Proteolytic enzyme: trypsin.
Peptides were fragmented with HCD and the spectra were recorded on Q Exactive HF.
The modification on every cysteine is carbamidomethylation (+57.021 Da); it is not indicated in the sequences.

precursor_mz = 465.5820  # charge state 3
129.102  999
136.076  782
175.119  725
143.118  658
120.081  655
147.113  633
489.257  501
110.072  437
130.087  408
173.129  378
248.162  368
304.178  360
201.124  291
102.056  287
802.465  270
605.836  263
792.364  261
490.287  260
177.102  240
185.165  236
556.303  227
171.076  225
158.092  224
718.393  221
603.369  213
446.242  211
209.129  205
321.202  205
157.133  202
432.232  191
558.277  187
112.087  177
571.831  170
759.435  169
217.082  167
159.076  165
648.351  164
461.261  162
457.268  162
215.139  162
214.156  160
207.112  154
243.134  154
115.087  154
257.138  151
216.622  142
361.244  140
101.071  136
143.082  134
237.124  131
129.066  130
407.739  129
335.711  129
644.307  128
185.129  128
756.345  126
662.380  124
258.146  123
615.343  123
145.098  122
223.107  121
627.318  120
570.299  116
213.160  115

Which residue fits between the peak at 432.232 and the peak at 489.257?
A residue mass of 57.021, that of glycine (G), matches the observed gap of 57.025.

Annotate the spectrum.
immonium Q	101.071
immonium E	102.056
immonium R-NH3	112.087
immonium F	120.081
y1-H2O	129.102
y1-NH3	130.087
y1	147.113
b3++	216.622
y2	248.162
b2	304.178
y3	361.244
b3	432.232
internal IELT	457.268
a4	461.261
b4	489.257
y4	490.287
b5-H2O	558.277
y5	603.369
y6	718.393
b7	792.364

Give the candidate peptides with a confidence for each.
RFQGSTDIELTK [firm]